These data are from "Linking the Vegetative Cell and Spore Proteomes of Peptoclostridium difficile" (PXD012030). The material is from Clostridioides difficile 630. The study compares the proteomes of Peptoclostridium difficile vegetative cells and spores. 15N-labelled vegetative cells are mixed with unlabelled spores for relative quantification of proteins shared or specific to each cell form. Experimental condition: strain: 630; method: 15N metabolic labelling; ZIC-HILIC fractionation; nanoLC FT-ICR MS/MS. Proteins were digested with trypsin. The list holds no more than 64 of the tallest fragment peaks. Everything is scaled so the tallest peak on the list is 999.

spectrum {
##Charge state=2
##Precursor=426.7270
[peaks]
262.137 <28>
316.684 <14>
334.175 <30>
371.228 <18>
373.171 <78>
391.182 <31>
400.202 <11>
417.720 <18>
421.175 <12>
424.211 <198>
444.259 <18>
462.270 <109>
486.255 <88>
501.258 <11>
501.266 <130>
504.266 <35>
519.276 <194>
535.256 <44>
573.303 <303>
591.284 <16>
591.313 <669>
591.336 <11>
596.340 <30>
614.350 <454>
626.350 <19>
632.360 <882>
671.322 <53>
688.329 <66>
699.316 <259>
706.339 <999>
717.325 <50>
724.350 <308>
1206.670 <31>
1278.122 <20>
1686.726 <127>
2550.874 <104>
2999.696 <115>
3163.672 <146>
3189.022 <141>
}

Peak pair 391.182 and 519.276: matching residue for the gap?
The interval measures 128.094 and matches lysine (K), residue mass 128.095.

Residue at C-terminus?
K = lysine.

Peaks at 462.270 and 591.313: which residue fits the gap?
With a residue mass of 129.043, glutamate (E) matches the gap of 129.043.

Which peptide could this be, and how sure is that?
GYLKEDK
Confidence: confident

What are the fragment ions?
y2 = 262.137, y5^2 = 316.684, b3 = 334.175, LKE internal = 371.228, y3-18 = 373.171, y3 = 391.182, parent-18^2 = 417.720, b4-18 = 444.259, b4 = 462.270, LKED internal = 486.255, y4-18 = 501.266, y4 = 519.276, b5-18 = 573.303, b5 = 591.313, y5-18 = 614.350, y5 = 632.360, b6-18 = 688.329, b6 = 706.339

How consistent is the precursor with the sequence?
The calculated value is m/z 426.7267, and the resulting error is +0.7 ppm.

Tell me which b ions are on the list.
b3, b4, b5 and b6.

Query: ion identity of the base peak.
m/z 706.339 corresponds to b6, i.e. the first 6 residues (GYLKED), charge 1+.